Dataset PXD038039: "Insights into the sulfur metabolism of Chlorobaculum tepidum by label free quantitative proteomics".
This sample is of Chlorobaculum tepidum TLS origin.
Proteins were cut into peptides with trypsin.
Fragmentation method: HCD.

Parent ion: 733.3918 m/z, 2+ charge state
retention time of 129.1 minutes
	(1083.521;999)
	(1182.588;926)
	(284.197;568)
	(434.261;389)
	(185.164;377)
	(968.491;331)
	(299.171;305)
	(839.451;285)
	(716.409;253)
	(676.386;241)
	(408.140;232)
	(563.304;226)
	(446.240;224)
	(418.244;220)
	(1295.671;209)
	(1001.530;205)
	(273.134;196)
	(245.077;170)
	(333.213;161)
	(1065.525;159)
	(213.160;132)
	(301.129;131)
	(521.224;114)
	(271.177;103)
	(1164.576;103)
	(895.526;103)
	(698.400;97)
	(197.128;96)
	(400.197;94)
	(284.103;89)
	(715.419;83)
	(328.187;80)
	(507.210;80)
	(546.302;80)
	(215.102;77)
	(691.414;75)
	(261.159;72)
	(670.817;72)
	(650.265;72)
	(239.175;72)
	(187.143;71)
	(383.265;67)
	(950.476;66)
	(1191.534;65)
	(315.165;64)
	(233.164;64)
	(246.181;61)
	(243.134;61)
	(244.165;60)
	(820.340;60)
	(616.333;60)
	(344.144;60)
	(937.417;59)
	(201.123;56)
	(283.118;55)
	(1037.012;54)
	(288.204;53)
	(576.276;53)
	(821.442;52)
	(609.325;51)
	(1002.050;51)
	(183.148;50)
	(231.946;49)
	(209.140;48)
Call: GIIVDEYLETSVK
Conf.: 99%
Molecular formula: C66H108N14O23
Calculated mass: 1464.7712 Da
Share of listed intensity explained: 62%
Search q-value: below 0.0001
Protein match: Dihydrolipoamide dehydrogenase (lpd-2, Q8KB36)
Position in protein: 297-309
Organism: Chlorobaculum tepidum
Residues whose order the peaks leave open: G1-I2, V12-K13
Peak identities:
mz,ion
1083.521,y9+
1182.588,y10+
284.197,b3+
434.261,y4+
185.164,int. IV-CO
968.491,y8+
839.451,y7+
676.386,y6+
408.140,int. DEY
563.304,y5+
1295.671,y11+
245.077,int. DE
333.213,y3+
213.160,int. IV
521.224,int. DEYL
1164.576,y10-H2O+
328.187,int. IVD
507.210,int. VDEY
215.102,int. VD
383.265,b4+
950.476,y8-H2O+
246.181,y2+
243.134,int. LE
344.144,int. VDE
821.442,y7-H2O+
609.325,b6-H2O+